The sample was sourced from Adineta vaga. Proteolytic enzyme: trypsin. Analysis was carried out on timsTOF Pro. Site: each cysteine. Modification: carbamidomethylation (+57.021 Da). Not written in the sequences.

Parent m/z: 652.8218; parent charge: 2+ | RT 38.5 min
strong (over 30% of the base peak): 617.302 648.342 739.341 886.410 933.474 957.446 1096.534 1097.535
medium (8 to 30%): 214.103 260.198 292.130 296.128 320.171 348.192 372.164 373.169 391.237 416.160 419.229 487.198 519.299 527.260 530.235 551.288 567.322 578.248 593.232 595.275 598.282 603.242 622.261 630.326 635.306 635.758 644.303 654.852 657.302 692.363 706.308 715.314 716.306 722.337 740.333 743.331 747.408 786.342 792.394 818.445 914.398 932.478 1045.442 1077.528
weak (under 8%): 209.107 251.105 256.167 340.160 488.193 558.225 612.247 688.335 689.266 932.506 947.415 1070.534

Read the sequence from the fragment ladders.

Neutral precursor mass: 1303.629 Da, from m/z 652.8218 at charge 2+.

y fragments, read from the C-terminus, starting with one water and one proton (19.018):
y2 260.198: +241.180 = a gap consistent with K + L/I
y3 391.237: +131.039 = M
y4 519.299: +128.062 = Q
y5 648.342: +129.043 = E
y6 747.408: +99.066 = V
y7 818.445: +71.037 = A
y8 933.474: +115.029 = D
y9 1096.534: +163.060 = Y
From the last y ion to the whole peptide (MH+): 208.10 = a gap consistent with A + H

b ions, from the N-terminus, starting at a proton (1.007):
b2 209.107: +208.100 = a gap consistent with A + H
b3 372.164: +163.057 = Y
b4 487.198: +115.034 = D
b5 558.225: +71.027 = A
b6 657.302: +99.077 = V
b7 786.342: +129.040 = E
b8 914.398: +128.056 = Q
b9 1045.442: +131.044 = M
Remaining mass between the last b ion and MH+ - H2O: 241.18 = a gap consistent with K + L/I

Reading, N- to C-terminus: {208.100}YDAVEQM{241.180} (unresolved stretches are given as masses).

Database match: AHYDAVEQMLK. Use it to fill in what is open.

Gap 208.100 -> AH (208.096)
Gap 241.180 -> LK (241.179)
Peptide mass: 1303.623 Da (calculated).

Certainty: confident, 99%
Peak labels: y2 +LK at 260.20 | y3 +M at 391.24 | y4 +Q at 519.30 | y5 +E at 648.34 | y6 +V at 747.41 | y7 +A at 818.45 | y8 +D at 933.47 | y9 +Y at 1096.53 | y10^2+ +H at 617.30 | b2 +AH at 209.11 | b3 +Y at 372.16 | b4 +D at 487.20 | b5 +A at 558.23 | b6 +V at 657.30 | b7 +E at 786.34 | b8 +Q at 914.40 | b9 +M at 1045.44 | y5-H2O at 630.33 | a5 at 530.24 | a8 at 886.41 | p-NH3^2+ at 644.30 | internal HYD at 416.16 | y9 M+1 at 1097.54